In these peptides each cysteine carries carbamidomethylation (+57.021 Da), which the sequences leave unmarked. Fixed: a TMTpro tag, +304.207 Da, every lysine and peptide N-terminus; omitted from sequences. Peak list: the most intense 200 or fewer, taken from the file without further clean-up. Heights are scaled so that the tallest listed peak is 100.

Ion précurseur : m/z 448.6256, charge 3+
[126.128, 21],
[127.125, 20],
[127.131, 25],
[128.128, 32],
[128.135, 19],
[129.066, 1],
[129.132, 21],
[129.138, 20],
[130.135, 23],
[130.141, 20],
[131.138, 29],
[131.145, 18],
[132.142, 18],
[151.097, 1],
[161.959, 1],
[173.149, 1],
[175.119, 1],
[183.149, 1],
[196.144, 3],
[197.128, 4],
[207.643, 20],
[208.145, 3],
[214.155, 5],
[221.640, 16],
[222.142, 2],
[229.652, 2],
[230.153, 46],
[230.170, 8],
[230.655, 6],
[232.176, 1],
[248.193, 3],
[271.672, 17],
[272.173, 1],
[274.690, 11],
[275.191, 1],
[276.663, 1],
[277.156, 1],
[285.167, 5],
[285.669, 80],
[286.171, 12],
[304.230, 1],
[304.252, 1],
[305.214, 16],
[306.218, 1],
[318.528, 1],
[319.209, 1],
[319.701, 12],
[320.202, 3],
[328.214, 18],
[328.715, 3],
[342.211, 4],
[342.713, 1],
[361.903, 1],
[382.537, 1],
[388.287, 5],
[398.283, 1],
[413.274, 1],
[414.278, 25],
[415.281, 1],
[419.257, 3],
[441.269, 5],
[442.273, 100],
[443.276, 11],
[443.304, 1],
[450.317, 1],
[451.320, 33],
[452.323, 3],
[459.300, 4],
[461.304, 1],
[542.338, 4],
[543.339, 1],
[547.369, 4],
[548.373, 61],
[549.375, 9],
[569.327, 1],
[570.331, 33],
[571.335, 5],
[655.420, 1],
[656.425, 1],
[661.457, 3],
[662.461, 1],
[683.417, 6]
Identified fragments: y1 = 451.32, y2 = 548.37, y2^2 = 274.69, y3 = 661.46, b4 = 683.42, b4^2 = 342.21, a4 = 655.42, whole tag = 305.21, tag reporter = 126.13, tag reporter = 127.13, tag reporter = 127.13, tag reporter = 128.13, tag reporter = 128.14, tag reporter = 129.13, tag reporter = 129.14, tag reporter = 130.14, tag reporter = 130.14, tag reporter = 131.14, tag reporter = 131.15, tag reporter = 132.14, y2^2+i = 275.19, whole tag+i = 306.22, b4^2+i = 342.71, y1+i = 452.32, y2+i = 549.38, a4+i = 656.43, y3+i = 662.46
Shortlist: {"GLHALPK": "strong, 85%"}
Modifications: only the fixed ones
Monoisotopic mass: 1342.8582 Da
Error: -2.4 ppm
Matched intensity: 46%
Backbone bonds with an ion: 3 of 6
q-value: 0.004
Organism: Mus musculus
Observed mass: 1342.855 Da

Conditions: Material from Mus musculus was analysed. The study asks how the cardiomyopathy-causing Actn2 p.Met228Thr missense variant affects the developing heart, using homozygous mouse embryos, which die before birth. Ventricles from wild-type and homozygous E15.5 embryos (6 per group) were compared by TMT-labelled quantitative proteomics, multiplexed in a single run. Experimental condition: strain: C57BL/6J; material: embryonic heart ventricle; time: embryonic day 15.5; multiplexed genotypes: wild type and homozygous Actn2 p.Met228Thr (6 each). Digestion of the proteins employed trypsin. Run on Q Exactive HF.